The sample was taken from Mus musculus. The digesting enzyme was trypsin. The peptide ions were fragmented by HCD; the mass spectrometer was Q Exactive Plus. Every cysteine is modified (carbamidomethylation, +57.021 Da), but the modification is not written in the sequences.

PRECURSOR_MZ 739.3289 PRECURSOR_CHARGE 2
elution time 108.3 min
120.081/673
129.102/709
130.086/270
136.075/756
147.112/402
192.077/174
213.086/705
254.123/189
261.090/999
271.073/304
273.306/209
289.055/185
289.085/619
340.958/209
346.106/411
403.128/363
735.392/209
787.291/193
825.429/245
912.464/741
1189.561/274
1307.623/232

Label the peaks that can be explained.
- y1, 147.112
- y7, 825.429
- y8, 912.464
- y11, 1189.561
- b2, 289.085
- b3, 346.106
- b4, 403.128
- y1-H2O, 129.102
- y1-NH3, 130.086
- b2-H2O, 271.073
- a2, 261.090
- Imm-F, 120.081
- Imm-Y, 136.075

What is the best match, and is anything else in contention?
1. (+26)-DM(ox)GGYSTTTDFIK [0.90]

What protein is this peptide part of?
Isocitrate dehydrogenase [NAD] subunit, mitochondrial (Idh3b, Q91VA7), residues 361 to 373.

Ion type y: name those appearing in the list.
y1, y7, y8 and y11.

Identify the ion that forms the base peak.
m/z: 261.090 | Ion: a2 | Description: the first 2 residues (DM), charge 1+, minus CO

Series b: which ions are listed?
b2, b3 and b4.